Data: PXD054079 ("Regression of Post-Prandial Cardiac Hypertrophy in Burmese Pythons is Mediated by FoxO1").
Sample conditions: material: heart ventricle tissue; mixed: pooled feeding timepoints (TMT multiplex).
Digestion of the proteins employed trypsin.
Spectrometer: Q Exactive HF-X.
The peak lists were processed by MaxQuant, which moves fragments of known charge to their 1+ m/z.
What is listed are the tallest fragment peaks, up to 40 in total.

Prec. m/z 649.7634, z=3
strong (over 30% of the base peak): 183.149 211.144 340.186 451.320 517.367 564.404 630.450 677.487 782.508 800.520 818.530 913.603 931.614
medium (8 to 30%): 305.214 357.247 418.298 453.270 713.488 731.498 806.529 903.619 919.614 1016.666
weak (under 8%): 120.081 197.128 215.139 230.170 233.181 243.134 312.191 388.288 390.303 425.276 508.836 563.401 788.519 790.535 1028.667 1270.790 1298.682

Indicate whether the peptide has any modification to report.
Yes. To be listed: a TMTpro tag on the N-terminus and a TMTpro tag on K12.

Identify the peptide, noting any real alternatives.
1) (tmtpro)-IVLTSLPLEILK(tmtpro) - 99%

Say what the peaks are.
- y(1) +K(tmtpro), 451.32
- y(2) +L, 564.40
- y(3) +I, 677.49
- y(4) +E, 806.53
- y(5) +L, 919.61
- y(6) +P, 1016.67
- y(6)++, 508.84
- b(1) +(tmtpro)-I, 418.30
- b(2) +V, 517.37
- b(3) +L, 630.45
- b(4) +T, 731.50
- b(5) +S, 818.53
- b(6) +L, 931.61
- b(7) +P, 1028.67
- b(9) +LE, 1270.79
- y(4)-H2O, 788.52
- b(4)-H2O, 713.49
- b(5)-H2O, 800.52
- b(6)-H2O, 913.60
- a(1), 390.30
- a(5), 790.54
- a(6), 903.62
- int LP-CO, 183.15
- int LT-H2O, 197.13
- int LP, 211.14
- int LT, 215.14
- int LE, 243.13
- int PLE, 340.19
- int LPLE, 453.27
- intact tag, 305.21

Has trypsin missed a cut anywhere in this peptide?
Missed cleavages: none.

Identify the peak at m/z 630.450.
The ion b(3) accounts for m/z 630.450: the first 3 residues (IVL), charge 1+.